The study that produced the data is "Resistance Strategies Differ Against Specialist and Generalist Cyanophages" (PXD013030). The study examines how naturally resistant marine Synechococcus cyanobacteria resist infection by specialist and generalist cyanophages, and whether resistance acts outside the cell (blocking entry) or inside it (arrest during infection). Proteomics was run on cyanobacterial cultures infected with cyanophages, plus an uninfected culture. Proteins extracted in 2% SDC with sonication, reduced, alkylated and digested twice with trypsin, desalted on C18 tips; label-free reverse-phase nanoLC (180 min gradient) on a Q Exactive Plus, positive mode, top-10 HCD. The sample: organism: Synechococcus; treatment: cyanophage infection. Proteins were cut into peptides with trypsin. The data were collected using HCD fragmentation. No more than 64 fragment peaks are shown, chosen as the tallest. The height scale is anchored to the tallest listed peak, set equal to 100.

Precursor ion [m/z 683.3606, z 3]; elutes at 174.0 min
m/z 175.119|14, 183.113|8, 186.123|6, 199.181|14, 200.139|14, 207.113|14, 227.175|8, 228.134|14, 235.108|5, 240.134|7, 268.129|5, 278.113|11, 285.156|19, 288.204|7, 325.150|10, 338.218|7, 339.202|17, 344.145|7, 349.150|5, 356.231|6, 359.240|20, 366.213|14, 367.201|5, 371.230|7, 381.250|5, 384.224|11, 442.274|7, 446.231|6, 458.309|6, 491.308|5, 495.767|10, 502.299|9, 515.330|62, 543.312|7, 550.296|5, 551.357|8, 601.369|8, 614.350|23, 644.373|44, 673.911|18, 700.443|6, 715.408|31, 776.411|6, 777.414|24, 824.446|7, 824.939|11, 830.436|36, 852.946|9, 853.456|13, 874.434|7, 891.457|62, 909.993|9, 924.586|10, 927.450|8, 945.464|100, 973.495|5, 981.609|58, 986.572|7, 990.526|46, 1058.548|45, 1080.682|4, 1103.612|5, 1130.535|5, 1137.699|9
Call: KEIATAYNVLDDAEGVALR
Est. probability: 0.99
Modifications: none | Formula: C89H146N24O31 | Share of listed intensity explained: 64% | Neutral mass: 2047.060 Da | Residues the ladder does not order: K1-I3, A4-T5
Annotated peaks: {"945.464": "y9", "891.457": "b8", "515.330": "y5", "990.526": "b9", "1058.548": "y10", "644.373": "y6", "830.436": "y8", "715.408": "y7", "777.414": "b7", "614.350": "b6", "359.240": "y3", "207.113": "int. AY-CO", "175.119": "y1", "228.134": "int. GVA", "278.113": "int. YN", "495.767": "b9 2+", "927.450": "y9-H2O", "344.145": "int. LDD", "874.434": "b8-NH3", "543.312": "b5", "240.134": "b2-H2O", "371.230": "b3", "288.204": "y2", "458.309": "y4", "446.231": "b8 2+", "973.495": "b9-NH3", "235.108": "int. AY", "349.150": "int. AYN", "1103.612": "b10"}